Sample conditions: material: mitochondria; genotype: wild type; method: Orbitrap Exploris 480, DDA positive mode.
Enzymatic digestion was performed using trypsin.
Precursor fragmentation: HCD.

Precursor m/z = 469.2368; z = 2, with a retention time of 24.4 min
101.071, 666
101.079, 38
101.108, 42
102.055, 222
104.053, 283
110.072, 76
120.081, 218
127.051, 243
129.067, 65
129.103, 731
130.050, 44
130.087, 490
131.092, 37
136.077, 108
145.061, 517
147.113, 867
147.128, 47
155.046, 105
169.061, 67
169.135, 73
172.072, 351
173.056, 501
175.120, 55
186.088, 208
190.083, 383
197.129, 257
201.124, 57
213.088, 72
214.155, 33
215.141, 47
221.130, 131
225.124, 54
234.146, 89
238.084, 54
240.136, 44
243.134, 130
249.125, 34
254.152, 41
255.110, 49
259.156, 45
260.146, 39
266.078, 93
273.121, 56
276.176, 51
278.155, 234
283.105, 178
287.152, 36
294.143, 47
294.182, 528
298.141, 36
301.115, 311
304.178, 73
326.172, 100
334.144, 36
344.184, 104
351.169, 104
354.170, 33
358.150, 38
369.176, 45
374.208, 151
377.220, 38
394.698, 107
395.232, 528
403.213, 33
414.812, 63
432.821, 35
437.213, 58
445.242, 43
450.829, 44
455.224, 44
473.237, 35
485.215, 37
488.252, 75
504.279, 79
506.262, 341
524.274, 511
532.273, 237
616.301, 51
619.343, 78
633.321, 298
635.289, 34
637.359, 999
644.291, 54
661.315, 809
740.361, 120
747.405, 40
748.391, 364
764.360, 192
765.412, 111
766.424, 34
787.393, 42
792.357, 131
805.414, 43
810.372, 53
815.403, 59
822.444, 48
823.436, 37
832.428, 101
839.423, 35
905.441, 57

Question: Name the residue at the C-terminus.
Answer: Lysine, i.e. K.

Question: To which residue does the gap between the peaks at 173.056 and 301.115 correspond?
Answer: The difference is 128.059, which corresponds to glutamine (Q), residue mass 128.059.

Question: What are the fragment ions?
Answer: 147.113 [y1], 294.182 [y2], 395.232 [y3], 524.274 [y4], 637.359 [y5], 765.412 [y6], 822.444 [y7], 173.056 [b2], 301.115 [b3], 644.291 [b6], 129.103 [y1-H2O], 130.087 [y1-NH3], 377.220 [y3-H2O], 506.262 [y4-H2O], 619.343 [y5-H2O], 747.405 [y6-H2O], 748.391 [y6-NH3], 374.208 [y6-H2O(2+)], 805.414 [y7-NH3], 403.213 [y7-NH3(2+)], 155.046 [b2-H2O], 283.105 [b3-H2O], 145.061 [a2], 273.121 [a3], 616.301 [a6], 186.088 [int(GQ)], 215.141 [int(LE-CO)], 221.130 [int(TF-CO)], 225.124 [int(LE-H2O)], 243.134 [int(LE)], 249.125 [int(TF)], 326.172 [int(LET-H2O)], 344.184 [int(LET)], 101.071 [imm(Q)], 101.108 [imm(K)], 102.055 [imm(E)], 120.081 [imm(F)], 131.092 [y1-NH3 iso1]

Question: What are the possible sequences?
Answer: DGQLETFK
How sure: firm, 99%

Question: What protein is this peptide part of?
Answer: Aconitate hydratase, mitochondrial (ACO1, P19414), residues 427 to 434.

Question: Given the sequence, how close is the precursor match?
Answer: Error in ppm: +4.0 (calculated m/z 469.2349).

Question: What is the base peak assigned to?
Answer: Assignment for m/z 637.359: y5, i.e. the last 5 residues (LETFK), charge 1+.

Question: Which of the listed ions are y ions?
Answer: y1, y2, y3, y4, y5, y6 and y7.